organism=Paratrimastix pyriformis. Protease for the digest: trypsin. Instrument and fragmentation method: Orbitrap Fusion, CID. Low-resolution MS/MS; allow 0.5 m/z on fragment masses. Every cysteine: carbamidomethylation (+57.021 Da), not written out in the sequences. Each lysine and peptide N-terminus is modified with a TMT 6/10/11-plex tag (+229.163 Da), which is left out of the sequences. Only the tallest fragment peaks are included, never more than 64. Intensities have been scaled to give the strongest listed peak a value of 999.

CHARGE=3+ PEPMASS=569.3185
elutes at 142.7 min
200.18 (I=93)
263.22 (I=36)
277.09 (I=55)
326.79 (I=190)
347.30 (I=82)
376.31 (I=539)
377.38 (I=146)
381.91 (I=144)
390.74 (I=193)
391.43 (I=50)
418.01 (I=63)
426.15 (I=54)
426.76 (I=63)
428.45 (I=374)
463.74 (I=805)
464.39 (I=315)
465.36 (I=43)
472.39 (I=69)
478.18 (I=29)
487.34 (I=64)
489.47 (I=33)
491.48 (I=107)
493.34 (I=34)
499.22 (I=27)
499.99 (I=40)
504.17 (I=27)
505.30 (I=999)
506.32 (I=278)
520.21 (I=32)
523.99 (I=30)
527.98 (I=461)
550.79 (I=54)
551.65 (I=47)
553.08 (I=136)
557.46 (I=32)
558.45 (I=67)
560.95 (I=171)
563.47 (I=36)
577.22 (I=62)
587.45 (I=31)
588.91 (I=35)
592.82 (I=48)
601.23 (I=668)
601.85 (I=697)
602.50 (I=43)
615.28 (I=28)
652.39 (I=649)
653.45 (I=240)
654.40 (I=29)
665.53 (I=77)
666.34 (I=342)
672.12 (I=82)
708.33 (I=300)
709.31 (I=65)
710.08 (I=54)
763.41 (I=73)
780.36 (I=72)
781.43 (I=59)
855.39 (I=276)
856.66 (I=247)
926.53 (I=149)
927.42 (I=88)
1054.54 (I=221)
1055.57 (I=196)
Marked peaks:
m/z 376.31: y1
m/z 505.30: y2
m/z 652.39: y3
m/z 326.79: y3++
m/z 780.36: y4
m/z 390.74: y4++
m/z 426.15: y5++
m/z 499.99: y6++
m/z 577.22: b3
m/z 708.33: b4
m/z 855.39: b5
m/z 428.45: b5++
m/z 926.53: b6
m/z 463.74: b6++
m/z 1054.54: b7
m/z 527.98: b7++
m/z 487.34: y2-H2O
m/z 763.41: y4-NH3
m/z 601.23: b8++ or y8++
m/z 377.38: y1 M+1
m/z 653.45: y3 M+1
m/z 709.31: b4 M+1
m/z 927.42: b6 M+1
Leading candidate: LYAMFAQFEK
Match confidence: 0.99
Elemental formula: C76[13C]8H126N14[15N]2O19S
Intensity explained: 62%
Bonds covered: 7 of 9
Source protein: Uncharacterized protein (PAPYR_11591, A0ABQ8U3E5)
Protein's organism: Paratrimastix pyriformis
Precursor neutral mass: 1704.934 Da